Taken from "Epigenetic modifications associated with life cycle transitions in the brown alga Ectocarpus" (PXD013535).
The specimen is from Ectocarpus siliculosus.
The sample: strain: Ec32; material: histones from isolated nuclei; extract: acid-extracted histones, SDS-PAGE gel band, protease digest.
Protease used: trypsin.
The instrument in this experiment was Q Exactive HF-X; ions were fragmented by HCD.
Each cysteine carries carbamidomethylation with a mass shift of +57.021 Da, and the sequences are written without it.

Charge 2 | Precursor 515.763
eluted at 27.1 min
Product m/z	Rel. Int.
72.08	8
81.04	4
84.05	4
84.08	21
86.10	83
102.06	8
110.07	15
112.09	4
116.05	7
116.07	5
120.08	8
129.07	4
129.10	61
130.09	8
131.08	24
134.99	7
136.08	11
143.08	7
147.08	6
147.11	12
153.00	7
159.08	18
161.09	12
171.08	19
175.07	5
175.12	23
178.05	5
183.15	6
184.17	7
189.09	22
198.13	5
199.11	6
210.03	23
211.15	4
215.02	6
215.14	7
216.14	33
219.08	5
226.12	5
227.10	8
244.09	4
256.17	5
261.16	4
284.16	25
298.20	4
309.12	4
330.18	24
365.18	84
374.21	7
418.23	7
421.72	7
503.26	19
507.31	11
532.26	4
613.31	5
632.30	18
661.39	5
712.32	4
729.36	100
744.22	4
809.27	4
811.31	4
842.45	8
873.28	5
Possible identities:
* STLPEEAQR, 99%
Modifications: none
Molecular formula: C42H71N13O17
Explained intensity: 53%
Measured neutral mass: 1029.511 Da
Residues whose order the peaks leave open: S1-T2, A7-Q8
Marked peaks:
imm(E-18): 84.05
imm(L/I): 86.10
imm(E): 102.06
imm(R-17): 112.09
a2: 161.09
b2-18: 171.08
y1: 175.12
internal LP-28: 183.15
b2: 189.09
internal PE-28: 199.11
internal LP: 211.15
internal TL: 215.14
internal PE: 227.10
b3-18: 284.16
y6(2+): 365.18
y3: 374.21
y7(2+): 421.72
y4: 503.26
y5: 632.30
y6-17: 712.32
y6: 729.36
y7: 842.45